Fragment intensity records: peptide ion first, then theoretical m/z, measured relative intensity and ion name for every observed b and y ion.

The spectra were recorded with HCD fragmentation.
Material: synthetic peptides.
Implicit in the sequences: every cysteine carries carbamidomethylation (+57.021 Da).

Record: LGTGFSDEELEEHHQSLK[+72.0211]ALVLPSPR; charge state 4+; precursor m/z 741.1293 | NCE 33
171.113	8	b2
175.119	5	y1
228.632	12	y4^2+
272.160	3	b3
272.172	4	y2
285.174	3	y5^2+
329.182	2	b4
359.204	4	y3
456.257	100	y4
476.250	1	b5
552.318	1	y14^3+
569.341	50	y5
668.409	42	y6
678.309	1	b7
703.996	1	b18^3+
727.675	2	b19^3+
781.493	17	y7
791.344	1	b14^2+
827.973	2	y14^2+
852.530	20	y8
855.374	2	b15^2+
878.445	1	y22^3+
897.448	1	b24^3+
897.452	1	y23^3+
898.890	6	b16^2+
931.135	1	y24^3+
955.432	18	b17^2+
957.016	1	y16^2+
1013.558	2	y17^2+
1052.646	5	y9
1055.490	15	b18^2+
1078.079	1	y18^2+
1091.008	31	b19^2+
1142.600	2	y19^2+
1147.550	9	b20^2+
1165.730	1	y10
1197.085	1	b21^2+
1200.114	2	y20^2+
1243.630	5	y21^2+
1252.762	2	y11
1380.821	2	y12
1444.623	1	b13
1581.682	1	b14

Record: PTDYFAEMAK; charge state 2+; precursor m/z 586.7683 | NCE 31
147.113	100	y1
199.108	27	b2
218.150	27	y2
314.135	38	b3
349.190	25	y3
477.198	30	b4
478.233	7	y4
549.270	53	y5
696.339	44	y6
824.346	13	b7
859.402	31	y7
974.429	79	y8
1075.476	30	y9

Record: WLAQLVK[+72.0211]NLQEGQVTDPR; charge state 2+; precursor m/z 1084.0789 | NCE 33
175.119	9	y1
272.172	100	y2
300.171	9	b2
371.208	3	b3
499.266	4	b4
612.350	3	b5
772.395	5	y7
901.437	3	y8
1029.496	5	y9
1256.623	8	y11
1456.739	9	y12
1555.807	4	y13

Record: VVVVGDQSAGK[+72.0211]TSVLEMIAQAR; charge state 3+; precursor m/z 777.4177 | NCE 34
175.119	34	y1
199.144	86	b2
246.156	21	y2
298.213	63	b3
374.215	29	y3
397.281	18	b4
445.252	78	y4
454.302	3	b5
556.801	5	b11^2+
558.336	54	y5
569.329	3	b6
689.376	65	y6
697.388	9	b7
700.375	3	b14^2+
784.420	4	b8
818.419	91	y7
855.457	6	b9
912.479	7	b10
931.503	100	y8
1030.571	26	y9
1112.595	9	b11
1117.603	37	y10
1213.642	4	b12
1218.651	32	y11
1475.789	12	y13

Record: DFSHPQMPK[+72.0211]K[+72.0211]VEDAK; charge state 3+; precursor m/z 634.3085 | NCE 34
147.113	35	y1
167.092	2	y3^2+
218.150	90	y2
263.103	12	b2
281.148	4	y5^2+
333.177	27	y3
356.656	4	b6^2+
422.176	2	b7^2+
462.219	40	y4
487.194	50	b4
529.790	67	y8^2+
561.288	74	y5
570.761	2	b9^2+
584.246	9	b5
595.310	4	y9^2+
707.866	8	y11^2+
712.305	100	b6
761.404	83	y6
819.911	6	y13^2+
843.345	76	b7
940.398	4	b8
961.520	32	y7
1058.573	91	y8
1140.514	22	b9
1189.613	8	y9
1340.630	4	b10
1414.725	9	y11

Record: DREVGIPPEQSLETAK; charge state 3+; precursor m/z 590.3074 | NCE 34
147.113	9	y1
218.150	5	y2
272.135	2	b2
279.138	1	b5^2+
281.166	1	y5^2+
319.198	7	y3
335.680	1	b6^2+
384.206	1	b7^2+
401.178	2	b3
448.240	5	y4
500.246	2	b4
501.759	19	y9^2+
550.285	75	y10^2+
557.268	48	b5
561.324	4	y5
648.356	11	y6
670.352	100	b6
776.415	10	y7
905.457	10	y8
993.500	3	b9
1002.510	40	y9
1099.563	9	y10

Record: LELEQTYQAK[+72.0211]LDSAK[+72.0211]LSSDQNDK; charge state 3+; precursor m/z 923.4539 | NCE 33
147.113	14	y1
243.134	41	b2
262.140	7	y2
356.218	12	b3
376.183	14	y3
485.261	6	b4
504.241	16	y4
553.770	6	y9^2+
613.319	5	b5
619.268	16	y5
706.300	41	y6
714.367	8	b6
793.332	100	y7
877.430	8	b7
906.416	78	y8
1005.489	11	b8
1076.526	17	b9
1106.532	34	y9
1177.570	11	y10
1264.602	16	y11
1276.642	9	b10
1379.629	24	y12
1492.713	14	y13

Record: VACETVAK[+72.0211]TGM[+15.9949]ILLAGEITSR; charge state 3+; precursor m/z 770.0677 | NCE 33
171.113	10	b2
175.119	27	y1
262.151	7	y2
363.199	11	y3
476.283	16	y4
605.325	12	y5
610.339	7	y11^2+
662.347	99	y6
689.374	4	y13^2+
733.384	100	y7
846.468	97	y8
959.552	43	y9
1072.636	15	y10
1089.525	4	b10
1236.560	3	b11
1276.693	5	y12
1377.741	6	y13